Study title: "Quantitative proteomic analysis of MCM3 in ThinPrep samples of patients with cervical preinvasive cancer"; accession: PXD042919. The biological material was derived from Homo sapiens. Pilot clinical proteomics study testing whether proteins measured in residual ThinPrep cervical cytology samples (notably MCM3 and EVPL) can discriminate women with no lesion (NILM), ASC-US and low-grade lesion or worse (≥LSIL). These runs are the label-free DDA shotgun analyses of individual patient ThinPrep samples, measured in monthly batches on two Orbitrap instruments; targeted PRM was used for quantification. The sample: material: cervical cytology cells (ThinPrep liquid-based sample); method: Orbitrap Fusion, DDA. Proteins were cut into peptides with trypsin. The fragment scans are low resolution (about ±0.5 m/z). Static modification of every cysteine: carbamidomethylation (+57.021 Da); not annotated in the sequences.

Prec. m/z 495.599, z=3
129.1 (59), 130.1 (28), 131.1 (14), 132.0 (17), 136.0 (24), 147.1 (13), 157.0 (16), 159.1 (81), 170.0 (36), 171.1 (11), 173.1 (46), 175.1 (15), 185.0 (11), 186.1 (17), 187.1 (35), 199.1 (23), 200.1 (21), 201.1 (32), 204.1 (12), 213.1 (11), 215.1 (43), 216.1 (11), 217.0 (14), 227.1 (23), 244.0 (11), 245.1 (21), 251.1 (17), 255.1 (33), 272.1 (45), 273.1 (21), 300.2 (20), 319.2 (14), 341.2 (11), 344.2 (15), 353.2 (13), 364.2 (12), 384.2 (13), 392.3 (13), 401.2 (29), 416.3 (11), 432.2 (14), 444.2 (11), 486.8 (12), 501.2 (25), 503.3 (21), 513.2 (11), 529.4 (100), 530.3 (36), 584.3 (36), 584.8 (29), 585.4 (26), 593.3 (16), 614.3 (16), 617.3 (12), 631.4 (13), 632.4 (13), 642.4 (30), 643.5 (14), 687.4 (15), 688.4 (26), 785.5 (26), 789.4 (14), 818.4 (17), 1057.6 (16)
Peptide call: WLQGSQE(+14.02)LPREK 0.80; alternatively WLQGSQELPRE(+14.02)K 0.05; alternatively another sequence or form 0.15
Observed mass: 1483.775 Da
Peak annotations for the first candidate: y1 = 147.1; y3 = 432.2; y5 = 642.4; y6 = 785.5; y8²⁺ = 501.2; y9 = 1057.6; y10²⁺ = 593.3; b2 = 300.2; y1-H2O = 129.1; a2 = 272.1; y4 or y9²⁺ = 529.4; imm W = 159.1; y5 isotope = 643.5